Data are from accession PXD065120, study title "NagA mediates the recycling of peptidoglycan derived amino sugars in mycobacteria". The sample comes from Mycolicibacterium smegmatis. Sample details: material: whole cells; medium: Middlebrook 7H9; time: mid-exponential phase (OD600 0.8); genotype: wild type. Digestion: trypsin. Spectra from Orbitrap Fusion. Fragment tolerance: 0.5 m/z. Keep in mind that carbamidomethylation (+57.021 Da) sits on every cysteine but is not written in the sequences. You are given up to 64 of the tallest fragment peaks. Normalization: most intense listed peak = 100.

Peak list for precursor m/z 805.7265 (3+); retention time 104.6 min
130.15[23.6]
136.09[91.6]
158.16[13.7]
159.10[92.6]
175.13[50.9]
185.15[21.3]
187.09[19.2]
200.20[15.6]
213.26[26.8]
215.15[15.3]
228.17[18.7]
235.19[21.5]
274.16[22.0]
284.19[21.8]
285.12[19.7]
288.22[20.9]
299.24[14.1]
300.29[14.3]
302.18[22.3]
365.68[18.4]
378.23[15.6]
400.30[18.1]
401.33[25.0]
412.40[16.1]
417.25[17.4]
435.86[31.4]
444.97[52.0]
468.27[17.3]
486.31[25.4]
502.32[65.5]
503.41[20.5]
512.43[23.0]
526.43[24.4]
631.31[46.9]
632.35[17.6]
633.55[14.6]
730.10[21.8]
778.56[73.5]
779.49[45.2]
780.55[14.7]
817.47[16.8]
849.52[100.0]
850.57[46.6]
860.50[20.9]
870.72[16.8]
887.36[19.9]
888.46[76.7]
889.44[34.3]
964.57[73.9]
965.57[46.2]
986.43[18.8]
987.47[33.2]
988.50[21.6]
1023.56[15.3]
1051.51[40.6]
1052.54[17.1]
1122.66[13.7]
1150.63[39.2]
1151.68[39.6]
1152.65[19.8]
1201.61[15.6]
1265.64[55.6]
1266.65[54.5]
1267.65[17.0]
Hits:
* TDRLPM[Oxidation]SAYVDWDAFETLLR (very high, 99%)
Modified residues: oxidation on M6 | Molecular formula: C108H163N27O34S | Explained intensity: 63% | Protein: NAD(P)H nitroreductase acg (MSMEI_5108, I7G751) | Residues: 122-141 | Species: Mycolicibacterium smegmatis | Observed mass: 2414.158 Da
Assigned peaks: 849.52 -> y7, 159.10 -> Imm-W, 136.09 -> Imm-Y, 888.46 -> b8, 964.57 -> y8, 778.56 -> y6, 502.32 -> y4, 1265.64 -> y10 or b11, 444.97 -> b8++, 175.13 -> y1, 631.31 -> y5, 850.57 -> y7 13C, 779.49 -> y6 13C, 1051.51 -> b9, 1150.63 -> y9 or b10, 889.44 -> b8 13C, 486.31 -> b4, 401.33 -> y3, 526.43 -> b9++, 860.50 -> a8, 288.22 -> y2, 503.41 -> y4 13C, 187.09 -> b3++, 365.68 -> b6++, 632.35 -> y5 13C, 468.27 -> b4-H2O, 1052.54 -> b9 13C, 817.47 -> b7, 1023.56 -> a9, 158.16 -> y1-NH3